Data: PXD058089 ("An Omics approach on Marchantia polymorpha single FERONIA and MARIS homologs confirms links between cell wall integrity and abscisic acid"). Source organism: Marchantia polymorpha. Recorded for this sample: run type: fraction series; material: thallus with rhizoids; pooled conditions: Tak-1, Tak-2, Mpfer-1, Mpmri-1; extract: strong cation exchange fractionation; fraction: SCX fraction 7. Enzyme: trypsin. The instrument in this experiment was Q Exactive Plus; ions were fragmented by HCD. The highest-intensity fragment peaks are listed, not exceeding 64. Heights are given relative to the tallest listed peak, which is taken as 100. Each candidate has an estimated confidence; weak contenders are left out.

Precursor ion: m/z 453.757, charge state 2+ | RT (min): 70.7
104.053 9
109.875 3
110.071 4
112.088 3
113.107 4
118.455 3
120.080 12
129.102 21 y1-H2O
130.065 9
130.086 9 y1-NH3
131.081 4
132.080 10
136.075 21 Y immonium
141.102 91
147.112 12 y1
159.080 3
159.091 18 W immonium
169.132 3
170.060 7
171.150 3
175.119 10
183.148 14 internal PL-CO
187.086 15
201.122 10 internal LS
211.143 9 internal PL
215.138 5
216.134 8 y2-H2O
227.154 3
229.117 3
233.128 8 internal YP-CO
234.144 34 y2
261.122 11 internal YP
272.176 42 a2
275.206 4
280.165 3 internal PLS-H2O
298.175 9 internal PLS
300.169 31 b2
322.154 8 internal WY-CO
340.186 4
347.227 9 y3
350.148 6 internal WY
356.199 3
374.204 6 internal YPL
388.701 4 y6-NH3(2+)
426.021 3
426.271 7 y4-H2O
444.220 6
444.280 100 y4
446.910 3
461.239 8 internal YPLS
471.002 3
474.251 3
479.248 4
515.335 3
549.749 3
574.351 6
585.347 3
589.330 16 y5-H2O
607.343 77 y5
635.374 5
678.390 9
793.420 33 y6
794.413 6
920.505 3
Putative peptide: IWYPLSK
Reliability: 99%
Modified residues: none
Molecular formula: C46H67N9O10
Measured neutral mass: 905.499 Da